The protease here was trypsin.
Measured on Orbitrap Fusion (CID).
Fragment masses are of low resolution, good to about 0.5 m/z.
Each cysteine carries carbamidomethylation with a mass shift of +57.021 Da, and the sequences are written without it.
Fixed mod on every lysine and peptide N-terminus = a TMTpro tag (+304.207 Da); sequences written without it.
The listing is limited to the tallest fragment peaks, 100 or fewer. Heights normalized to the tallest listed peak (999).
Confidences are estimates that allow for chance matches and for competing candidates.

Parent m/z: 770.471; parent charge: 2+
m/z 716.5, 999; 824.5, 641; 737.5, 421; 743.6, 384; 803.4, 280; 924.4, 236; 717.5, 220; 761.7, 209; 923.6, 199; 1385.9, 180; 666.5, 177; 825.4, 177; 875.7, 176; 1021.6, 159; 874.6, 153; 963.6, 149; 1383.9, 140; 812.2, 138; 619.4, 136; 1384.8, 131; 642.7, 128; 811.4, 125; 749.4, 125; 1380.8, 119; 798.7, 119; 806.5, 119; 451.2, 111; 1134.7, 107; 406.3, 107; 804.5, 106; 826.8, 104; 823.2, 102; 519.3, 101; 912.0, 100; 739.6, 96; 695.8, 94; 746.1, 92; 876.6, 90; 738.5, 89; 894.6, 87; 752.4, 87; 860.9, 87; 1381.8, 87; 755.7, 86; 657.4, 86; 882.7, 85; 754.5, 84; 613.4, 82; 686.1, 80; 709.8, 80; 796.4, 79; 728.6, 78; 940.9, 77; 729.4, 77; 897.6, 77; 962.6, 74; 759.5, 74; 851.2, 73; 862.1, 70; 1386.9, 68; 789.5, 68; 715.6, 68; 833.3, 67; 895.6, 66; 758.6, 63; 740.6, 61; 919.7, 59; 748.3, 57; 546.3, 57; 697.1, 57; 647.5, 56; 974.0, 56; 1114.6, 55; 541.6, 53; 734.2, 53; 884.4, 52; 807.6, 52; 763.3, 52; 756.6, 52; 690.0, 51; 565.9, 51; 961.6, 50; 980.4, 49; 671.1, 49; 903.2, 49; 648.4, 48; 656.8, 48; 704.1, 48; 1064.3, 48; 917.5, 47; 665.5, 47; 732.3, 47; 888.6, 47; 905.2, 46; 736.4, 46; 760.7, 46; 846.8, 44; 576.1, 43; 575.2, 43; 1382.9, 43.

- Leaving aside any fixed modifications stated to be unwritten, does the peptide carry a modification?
  No modifications to list.

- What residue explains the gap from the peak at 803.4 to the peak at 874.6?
  Spacing 71.2 -> alanine (A), residue mass 71.0.

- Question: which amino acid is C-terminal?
  Lysine, written K.

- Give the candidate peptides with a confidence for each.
  TLFASPPAK
How sure: 99%

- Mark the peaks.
  b1 at 406.3 | y1 at 451.2 | b2 at 519.3 | y3 at 619.4 | b3 at 666.5 | y4 at 716.5 | y4 isotope at 717.5 | b4 at 737.5 | b4 isotope at 738.5 | p-H2O 2+ at 761.7 | y5 at 803.4 | y5 isotope at 804.5 | b5-H2O at 806.5 | b5-H2O isotope at 807.6 | b5 at 824.5 | b5 isotope at 825.4 | y6 at 874.6 | y7 at 1021.6 | y8 at 1134.7

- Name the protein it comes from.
  Nuclear envelope pore membrane protein POM 121C (POM121C, A8CG34), residues 91 to 99.

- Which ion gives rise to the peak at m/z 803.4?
  The signal at m/z 803.4 corresponds to y5, namely the last 5 residues (SPPAK), charge 1+.

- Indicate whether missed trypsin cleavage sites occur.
  Count: 0.

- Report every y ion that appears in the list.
  y1, y3, y4, y5, y6, y7 and y8.